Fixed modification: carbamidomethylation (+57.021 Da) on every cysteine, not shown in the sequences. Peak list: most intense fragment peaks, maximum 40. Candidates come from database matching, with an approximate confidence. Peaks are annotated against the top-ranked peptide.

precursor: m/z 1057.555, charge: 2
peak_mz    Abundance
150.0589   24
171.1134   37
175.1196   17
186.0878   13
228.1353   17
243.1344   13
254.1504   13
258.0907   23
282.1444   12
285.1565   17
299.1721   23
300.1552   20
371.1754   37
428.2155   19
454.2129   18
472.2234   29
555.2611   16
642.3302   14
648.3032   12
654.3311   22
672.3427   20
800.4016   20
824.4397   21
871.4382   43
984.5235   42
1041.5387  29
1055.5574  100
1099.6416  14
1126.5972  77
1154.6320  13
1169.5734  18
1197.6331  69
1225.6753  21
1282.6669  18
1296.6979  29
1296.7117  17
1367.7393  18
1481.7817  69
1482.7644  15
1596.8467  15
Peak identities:
150.06: y1 +M
648.30: y6
171.11: b2 +AV
642.33: b6
1041.54: b10
1154.63: b11 +L
1225.68: b12 +A
1296.70: b13 +A
1367.74: b14 +A
800.40: y8-H2O
871.44: y9-H2O
1055.56: y11-H2O
1126.60: y12-H2O
824.44: b8-H2O
186.09: int QG
228.14: int VQ
243.13: int IE
258.09: int PC
282.14: int GIE-H2O
285.16: int VQG
299.17: int VQA
300.16: int GIE
371.18: int PCL
428.22: int QGIE
472.22: int PCLT
672.34: int PCLTTV
Matches:
- AVPCLTTVQALAAAVQGIEAM (confidence 0.90)
Modifications: only the fixed ones | Monoisotopic mass: 2113.0911 Da | Matched intensity: 66% | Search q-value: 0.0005 | Source protein: Carbamoyl phosphate synthase large chain (carB, A0ABY3ZFN0) | Specificity: one end was not made by the enzyme | Order not fixed by the main ion series: A1-V2, P3-T6, T7-A10, Q16-A20

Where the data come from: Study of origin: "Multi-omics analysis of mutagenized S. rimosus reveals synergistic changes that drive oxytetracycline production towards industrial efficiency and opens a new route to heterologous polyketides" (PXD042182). Sampled organism(s): Streptomyces rimosus subsp. rimosus. Conditions of this sample: material: cells. Proteins were cut into peptides with trypsin. Which instrument? Q Exactive HF. Fragment peaks have been charge-reduced to 1+ wherever their charge could be determined.